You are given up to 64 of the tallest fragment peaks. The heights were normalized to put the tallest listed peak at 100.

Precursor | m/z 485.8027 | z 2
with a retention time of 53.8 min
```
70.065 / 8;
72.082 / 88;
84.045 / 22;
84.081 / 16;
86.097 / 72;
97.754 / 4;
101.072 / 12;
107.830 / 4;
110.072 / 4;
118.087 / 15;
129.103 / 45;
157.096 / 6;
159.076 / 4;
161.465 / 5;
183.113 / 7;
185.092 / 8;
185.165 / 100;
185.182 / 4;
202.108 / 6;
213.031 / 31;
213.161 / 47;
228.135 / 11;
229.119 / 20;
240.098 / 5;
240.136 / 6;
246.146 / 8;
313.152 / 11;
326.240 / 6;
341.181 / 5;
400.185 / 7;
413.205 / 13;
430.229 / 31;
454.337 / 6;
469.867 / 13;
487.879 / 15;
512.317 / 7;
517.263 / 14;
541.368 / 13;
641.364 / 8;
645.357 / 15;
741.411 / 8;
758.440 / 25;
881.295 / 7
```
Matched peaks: 118.087 is y_1+ +V, 246.146 is y_2+ +Q, 430.229 is y_4+ +PS, 517.263 is y_5+ +S, 645.357 is y_6+ +K, 758.440 is y_7+ +L, 213.161 is b_2+ +VL, 326.240 is b_3+ +L, 454.337 is b_4+ +K, 541.368 is b_5+ +S, 228.135 is y_2-H2O+, 229.119 is y_2-NH3+, 413.205 is y_4-NH3+, 741.411 is y_7-NH3+, 185.165 is a_2+, 157.096 is SP-CO internal, 185.092 is SP internal, 313.152 is PSQ internal, 400.185 is SPSQ internal, 70.065 is imm. P, 72.082 is imm. V, 84.045 is imm. Q-NH3, 84.081 is imm. K-NH3, 86.097 is imm. L/I, 101.072 is imm. Q
Top candidate: VLLKSPSQV
Probability correct: 0.99
Modifications: none
Molecular formula: C44H79N11O13
Matched intensity: 76%
Bonds covered: 6 of 8
From protein: Receptor tyrosine-protein kinase erbB-3 (ERBB3, P21860)
Residues the ladder does not order: V1-L2, P6-S7

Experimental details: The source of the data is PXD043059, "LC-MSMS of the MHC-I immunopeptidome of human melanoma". Taxonomy: Homo sapiens. Sample details: extract: MHC class I immunoprecipitated peptides. The peptides went into the measurement without being digested by a protease. Acquisition instrument: orbitrap.